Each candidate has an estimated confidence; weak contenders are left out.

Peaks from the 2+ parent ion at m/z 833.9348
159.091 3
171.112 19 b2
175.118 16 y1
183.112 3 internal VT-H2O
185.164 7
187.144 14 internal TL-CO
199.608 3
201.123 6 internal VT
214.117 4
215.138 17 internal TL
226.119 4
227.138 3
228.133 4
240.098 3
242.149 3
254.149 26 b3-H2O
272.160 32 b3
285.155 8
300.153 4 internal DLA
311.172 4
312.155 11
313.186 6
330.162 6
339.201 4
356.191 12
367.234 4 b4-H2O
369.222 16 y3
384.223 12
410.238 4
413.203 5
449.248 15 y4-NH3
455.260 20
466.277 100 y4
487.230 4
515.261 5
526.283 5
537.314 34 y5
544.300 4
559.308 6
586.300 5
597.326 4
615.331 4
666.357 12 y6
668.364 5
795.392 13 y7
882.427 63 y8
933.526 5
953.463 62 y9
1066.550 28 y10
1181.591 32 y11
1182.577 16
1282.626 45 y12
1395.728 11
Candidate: AVTLTDLASEEAPPPR, confident
PTMs: none
Monoisotopic mass: 1665.8574 Da
Matched intensity: 74%
Source protein: DNA repair protein RadA (radA, Q5LQ22)
Stretches of unproven order: A1-V2

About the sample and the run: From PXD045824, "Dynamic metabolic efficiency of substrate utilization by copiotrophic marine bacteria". Species in the dataset: Alteromonas macleodii and Ruegeria pomeroyi DSS-3. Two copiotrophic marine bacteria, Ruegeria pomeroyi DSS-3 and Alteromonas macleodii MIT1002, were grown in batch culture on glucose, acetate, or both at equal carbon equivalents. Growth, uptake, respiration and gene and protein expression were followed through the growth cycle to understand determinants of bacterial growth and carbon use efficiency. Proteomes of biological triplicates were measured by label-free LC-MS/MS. Recorded for this sample: strain: DSS-3; material: cells; medium: acetate. Digestion was done with trypsin. The mass spectrometer used for acquisition was Orbitrap Fusion.